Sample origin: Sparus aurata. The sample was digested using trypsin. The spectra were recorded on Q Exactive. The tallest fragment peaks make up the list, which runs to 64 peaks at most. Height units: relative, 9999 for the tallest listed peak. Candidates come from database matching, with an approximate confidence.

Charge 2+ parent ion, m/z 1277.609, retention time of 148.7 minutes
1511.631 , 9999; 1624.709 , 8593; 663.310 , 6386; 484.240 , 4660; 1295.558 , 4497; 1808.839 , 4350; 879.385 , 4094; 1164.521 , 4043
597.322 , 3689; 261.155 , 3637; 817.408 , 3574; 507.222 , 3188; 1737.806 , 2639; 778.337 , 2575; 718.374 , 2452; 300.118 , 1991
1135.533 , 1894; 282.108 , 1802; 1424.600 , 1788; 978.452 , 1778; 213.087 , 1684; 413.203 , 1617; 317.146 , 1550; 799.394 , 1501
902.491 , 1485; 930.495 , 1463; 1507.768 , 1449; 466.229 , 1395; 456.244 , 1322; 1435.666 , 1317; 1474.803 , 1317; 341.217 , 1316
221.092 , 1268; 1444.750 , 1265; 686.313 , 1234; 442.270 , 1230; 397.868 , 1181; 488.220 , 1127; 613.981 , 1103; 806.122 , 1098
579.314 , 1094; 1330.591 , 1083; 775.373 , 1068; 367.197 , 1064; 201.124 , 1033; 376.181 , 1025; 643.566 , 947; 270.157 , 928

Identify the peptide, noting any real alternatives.
#1 YGLPDSLAILSEMGEVTDGVMDNK | 0.99

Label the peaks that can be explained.
internal SL 201.124 | internal PD 213.087 | b2+ 221.092 | y2+ 261.155 | internal PDS-H2O 282.108 | internal PDS 300.118 | y3+ 376.181 | internal LPDS 413.203 | internal PDSLA 484.240 | y4+ 507.222 | internal PDSLAI 597.322 | y6+ 663.310 | y7+ 778.337 | b8-H2O+ 799.394 | b8+ 817.408 | y8+ 879.385 | a9+ 902.491 | b9+ 930.495 | y9+ 978.452 | y11+ 1164.521 | y12+ 1295.558 | y13+ 1424.600 | y14+ 1511.631 | y15+ 1624.709 | y16+ 1737.806 | y17+ 1808.839

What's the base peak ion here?
The peak at m/z 1511.631 is assigned to y14+, which represents the last 14 residues (SEMGEVTDGVMDNK), charge 1+.

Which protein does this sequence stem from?
PAT complex subunit CCDC47 (CCDC47, A0A671YGT6), residues 304 to 327.

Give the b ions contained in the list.
b2, b8 and b9.